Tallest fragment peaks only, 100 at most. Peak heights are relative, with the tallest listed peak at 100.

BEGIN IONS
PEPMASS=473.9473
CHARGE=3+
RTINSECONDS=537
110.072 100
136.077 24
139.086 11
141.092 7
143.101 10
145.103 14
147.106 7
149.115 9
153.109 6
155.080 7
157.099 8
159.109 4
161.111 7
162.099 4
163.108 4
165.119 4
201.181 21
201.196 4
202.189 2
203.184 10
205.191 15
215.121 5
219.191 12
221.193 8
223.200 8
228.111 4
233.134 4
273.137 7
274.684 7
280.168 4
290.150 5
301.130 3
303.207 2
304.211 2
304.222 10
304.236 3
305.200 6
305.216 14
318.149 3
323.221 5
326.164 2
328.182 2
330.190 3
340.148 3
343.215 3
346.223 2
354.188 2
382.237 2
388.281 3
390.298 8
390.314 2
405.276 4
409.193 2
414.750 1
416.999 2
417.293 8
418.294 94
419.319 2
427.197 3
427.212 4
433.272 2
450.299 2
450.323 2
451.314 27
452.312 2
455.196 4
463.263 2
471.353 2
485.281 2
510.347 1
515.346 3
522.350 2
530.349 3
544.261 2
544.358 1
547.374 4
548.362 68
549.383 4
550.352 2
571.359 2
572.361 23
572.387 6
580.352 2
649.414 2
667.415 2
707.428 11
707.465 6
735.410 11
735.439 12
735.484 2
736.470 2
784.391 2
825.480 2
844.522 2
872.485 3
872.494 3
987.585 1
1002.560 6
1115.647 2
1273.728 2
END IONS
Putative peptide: (itraq8)-LPGYHPK(itraq8)
Confidence: secure
Mods: an iTRAQ 8-plex tag on the N-terminus and an iTRAQ 8-plex tag on K7; Formula: C53[13C]14H106N16[15N]2O15; Backbone bonds with an ion: 6 of 6; Precursor neutral mass: 1418.820 Da; Order taken from the database: none
What each peak is:
m/z 110.072: immonium H
m/z 136.077: immonium Y
m/z 155.080: int PG
m/z 274.684: y2^2+
m/z 343.215: y3^2+
m/z 390.298: a1
m/z 418.294: b1
m/z 451.314: y1
m/z 485.281: b6^2+
m/z 515.346: b2
m/z 548.362: y2
m/z 572.361: b3
m/z 667.415: y3-18
m/z 735.439: b4
m/z 872.494: b5
m/z 1002.560: y6

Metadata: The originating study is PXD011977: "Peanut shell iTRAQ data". Source species: Arachis hypogaea. Protease: trypsin. Spectra were acquired on TripleTOF 5600.